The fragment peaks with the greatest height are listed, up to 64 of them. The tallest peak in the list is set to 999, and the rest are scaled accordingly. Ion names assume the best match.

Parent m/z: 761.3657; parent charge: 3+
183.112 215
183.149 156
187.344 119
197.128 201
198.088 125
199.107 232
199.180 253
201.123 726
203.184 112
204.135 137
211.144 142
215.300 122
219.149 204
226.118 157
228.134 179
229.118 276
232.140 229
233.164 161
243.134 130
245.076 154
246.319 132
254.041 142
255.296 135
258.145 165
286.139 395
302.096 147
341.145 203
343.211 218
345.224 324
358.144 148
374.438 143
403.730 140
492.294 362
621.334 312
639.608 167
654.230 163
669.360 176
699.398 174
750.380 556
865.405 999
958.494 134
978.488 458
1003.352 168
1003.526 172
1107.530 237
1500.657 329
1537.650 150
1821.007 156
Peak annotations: y2 +GR (232.140), y3 +L (345.224), y4 +F (492.294), y5 +E (621.334), y6 +E (750.380), y7 +D (865.405), y8 +I (978.488), y9 +E (1107.530), y12 +DDY (1500.657), b3 +DGL (286.139), b7 (669.360), a3 (258.145), internal LD-CO (201.123), internal NL (228.134), internal LD (229.118), internal EI (243.134), internal DE (245.076)
Top candidate: DGLVGNLLDDYEIDEEFLGR
Confidence in the match: secure
Molecular formula: C100H152N24O37
Precursor mass error: +0.1 ppm
Backbone bonds with an ion: 11 of 19
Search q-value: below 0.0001
Taxon: Chlorobaculum tepidum
Stretches of unproven order: D1-L3, V4-L7, D9-Y11, G19-R20

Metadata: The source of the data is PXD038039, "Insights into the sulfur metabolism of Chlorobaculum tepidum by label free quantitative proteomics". Sample: Chlorobaculum tepidum TLS. Sample details: material: whole cell lysate; time: 40 hours post incubation. The protein sample was treated with trypsin for digestion. These are HCD spectra.